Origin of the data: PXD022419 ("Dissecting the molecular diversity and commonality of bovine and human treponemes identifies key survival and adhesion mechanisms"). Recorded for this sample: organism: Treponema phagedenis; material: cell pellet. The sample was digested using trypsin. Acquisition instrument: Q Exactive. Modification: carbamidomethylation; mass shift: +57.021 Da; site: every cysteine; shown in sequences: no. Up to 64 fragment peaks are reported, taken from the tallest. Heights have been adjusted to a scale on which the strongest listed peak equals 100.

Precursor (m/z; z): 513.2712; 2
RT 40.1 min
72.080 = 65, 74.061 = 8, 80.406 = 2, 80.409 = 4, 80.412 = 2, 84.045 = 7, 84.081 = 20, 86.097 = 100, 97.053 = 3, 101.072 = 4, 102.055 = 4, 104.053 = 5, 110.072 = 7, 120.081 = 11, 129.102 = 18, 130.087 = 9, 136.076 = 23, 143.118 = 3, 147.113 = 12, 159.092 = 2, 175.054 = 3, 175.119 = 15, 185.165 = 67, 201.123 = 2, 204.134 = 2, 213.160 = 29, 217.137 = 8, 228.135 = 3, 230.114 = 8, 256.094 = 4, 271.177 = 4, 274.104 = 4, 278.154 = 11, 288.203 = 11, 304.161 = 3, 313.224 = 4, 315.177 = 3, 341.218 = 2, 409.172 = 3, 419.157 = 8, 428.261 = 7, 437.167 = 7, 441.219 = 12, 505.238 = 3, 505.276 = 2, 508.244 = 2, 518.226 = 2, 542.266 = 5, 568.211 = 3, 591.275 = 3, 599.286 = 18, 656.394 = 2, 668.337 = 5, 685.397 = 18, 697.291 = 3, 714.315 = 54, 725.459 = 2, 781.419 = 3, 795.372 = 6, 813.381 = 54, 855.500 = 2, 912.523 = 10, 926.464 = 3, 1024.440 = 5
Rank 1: VLVN[+0.9840]GTYMK (99%)
Calculated monoisotopic mass: 1024.5263 Da; Explained intensity: 73%; Cleavages seen: 8 of 8; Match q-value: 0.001; Protein: IMP dehydrogenase (FUT82_03890, A0A0B7H1R5); Position in protein: 395-403; Observed mass: 1024.528 Da; Residues the ladder does not order: none
Peak identities:
y1	147.113
y2	278.154
y3	441.219
y4	542.266
y5	599.286
y6	714.315
y7	813.381
y8	926.464
b2	213.160
y1-H2O	129.102
y1-NH3	130.087
y6-NH3	697.291
y7-H2O	795.372
a2	185.165
internal-N[+0.9840]GT-H2O	256.094
internal-N[+0.9840]GT	274.104
internal-N[+0.9840]GTY	437.167
imm(V)	72.080
imm(T)	74.061
imm(K-NH3)	84.081
imm(L/I)	86.097
imm(M)	104.053
imm(Y)	136.076